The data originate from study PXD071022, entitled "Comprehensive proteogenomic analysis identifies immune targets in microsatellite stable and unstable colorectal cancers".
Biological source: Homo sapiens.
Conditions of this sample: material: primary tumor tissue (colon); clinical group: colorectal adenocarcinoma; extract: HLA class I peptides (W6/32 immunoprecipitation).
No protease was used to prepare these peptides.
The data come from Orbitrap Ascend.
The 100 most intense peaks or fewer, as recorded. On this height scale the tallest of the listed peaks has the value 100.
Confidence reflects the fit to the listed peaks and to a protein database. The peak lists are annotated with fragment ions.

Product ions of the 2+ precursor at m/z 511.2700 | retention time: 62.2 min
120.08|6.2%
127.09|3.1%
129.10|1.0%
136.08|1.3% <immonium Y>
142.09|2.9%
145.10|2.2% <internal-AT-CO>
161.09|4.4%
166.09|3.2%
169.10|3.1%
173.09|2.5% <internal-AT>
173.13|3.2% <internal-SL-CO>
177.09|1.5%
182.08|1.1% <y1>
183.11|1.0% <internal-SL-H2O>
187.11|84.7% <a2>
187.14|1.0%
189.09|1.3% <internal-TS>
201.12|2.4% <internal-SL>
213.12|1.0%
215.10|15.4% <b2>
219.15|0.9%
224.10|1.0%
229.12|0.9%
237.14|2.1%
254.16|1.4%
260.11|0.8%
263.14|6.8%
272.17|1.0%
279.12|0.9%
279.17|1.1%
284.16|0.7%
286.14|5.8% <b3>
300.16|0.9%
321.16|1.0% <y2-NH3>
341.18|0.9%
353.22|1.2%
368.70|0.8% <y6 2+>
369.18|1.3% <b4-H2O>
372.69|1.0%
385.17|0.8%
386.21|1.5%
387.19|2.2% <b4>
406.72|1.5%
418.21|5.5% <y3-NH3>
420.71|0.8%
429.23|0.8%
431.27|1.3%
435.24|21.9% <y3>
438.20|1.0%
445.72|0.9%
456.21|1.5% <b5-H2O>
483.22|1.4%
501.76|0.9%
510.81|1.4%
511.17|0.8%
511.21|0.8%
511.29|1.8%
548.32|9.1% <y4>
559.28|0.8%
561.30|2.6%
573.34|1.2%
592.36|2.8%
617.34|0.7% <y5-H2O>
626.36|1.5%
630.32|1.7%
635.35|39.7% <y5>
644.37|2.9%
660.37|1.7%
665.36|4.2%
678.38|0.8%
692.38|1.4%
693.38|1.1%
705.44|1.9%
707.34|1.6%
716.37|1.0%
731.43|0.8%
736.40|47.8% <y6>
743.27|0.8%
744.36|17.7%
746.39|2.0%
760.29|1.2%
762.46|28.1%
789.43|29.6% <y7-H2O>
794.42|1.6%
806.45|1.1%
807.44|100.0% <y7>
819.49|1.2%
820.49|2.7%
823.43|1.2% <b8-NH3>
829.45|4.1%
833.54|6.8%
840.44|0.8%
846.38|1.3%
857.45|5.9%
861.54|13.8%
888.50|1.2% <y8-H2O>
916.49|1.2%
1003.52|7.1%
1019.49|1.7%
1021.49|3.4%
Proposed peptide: DVATSLPRY
Assignment confidence: 99%
Runners-up: none
Modified residues: none; Calculated monoisotopic mass: 1020.5240 Da; Error: +1.4 ppm; Share of listed intensity explained: 66%; Measured neutral mass: 1020.525 Da; Order not shown by the fragments: D1-V2, P7-R8
Further peaks fit a co-eluting peptide: RPLPGALGVAA/2 at m/z 511.31, with y2 at 161.09 | b2 at 254.16 | b6 at 592.36 | b7 at 705.44 | b8 at 762.46 | b9 at 861.54